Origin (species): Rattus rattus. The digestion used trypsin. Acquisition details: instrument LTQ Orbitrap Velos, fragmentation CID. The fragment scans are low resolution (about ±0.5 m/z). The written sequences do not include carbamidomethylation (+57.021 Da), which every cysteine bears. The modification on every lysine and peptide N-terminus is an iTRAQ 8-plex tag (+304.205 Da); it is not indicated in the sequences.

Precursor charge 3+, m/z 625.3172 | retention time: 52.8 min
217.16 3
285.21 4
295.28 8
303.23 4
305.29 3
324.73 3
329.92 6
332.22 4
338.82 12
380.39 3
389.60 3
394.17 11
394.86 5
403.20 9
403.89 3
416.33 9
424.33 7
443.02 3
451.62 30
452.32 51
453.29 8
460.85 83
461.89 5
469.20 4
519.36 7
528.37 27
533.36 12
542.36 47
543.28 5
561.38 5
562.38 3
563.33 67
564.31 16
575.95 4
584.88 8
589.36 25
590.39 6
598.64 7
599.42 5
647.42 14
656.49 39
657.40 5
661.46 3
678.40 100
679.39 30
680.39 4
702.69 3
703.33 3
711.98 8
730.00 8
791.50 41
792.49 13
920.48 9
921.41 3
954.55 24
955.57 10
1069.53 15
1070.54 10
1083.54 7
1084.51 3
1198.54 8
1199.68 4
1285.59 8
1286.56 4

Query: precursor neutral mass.
Multiplying (m/z − 1.00728) by 3 gives a neutral mass of 1872.930 Da.

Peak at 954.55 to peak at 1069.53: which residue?
The step is 114.98; aspartate (D) has residue mass 115.03 and matches it.

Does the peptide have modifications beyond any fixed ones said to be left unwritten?
The answer is no.

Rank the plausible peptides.
  FHSEDYIDFLQR | 99%

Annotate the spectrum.
678.40 y5
460.85 b5^2+
563.33 y4
452.32 b1
542.36 b6^2+
791.50 y6
656.49 b8^2+
679.39 y5 13C
589.36 b2
954.55 y7
564.31 y4 13C
1069.53 y8
647.42 b8-18^2+
792.49 y6 13C
338.82 b3^2+
533.36 b6-18^2+
1070.54 y8 13C
955.57 y7 13C
416.33 y3
403.20 b4^2+
920.48 b5
1285.59 y10
295.28 b2^2+
730.00 b9^2+
711.98 y11^2+
453.29 b1 13C
1198.54 y9
1083.54 b6
424.33 a1
590.39 b2 13C
561.38 a2
1199.68 y9 13C
303.23 y2
1286.56 y10 13C
285.21 y2-18
921.41 b5 13C
1084.51 b6 13C
661.46 y5-17

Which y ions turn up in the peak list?
y2, y3, y4, y5, y6, y7, y8, y9, y10 and y11.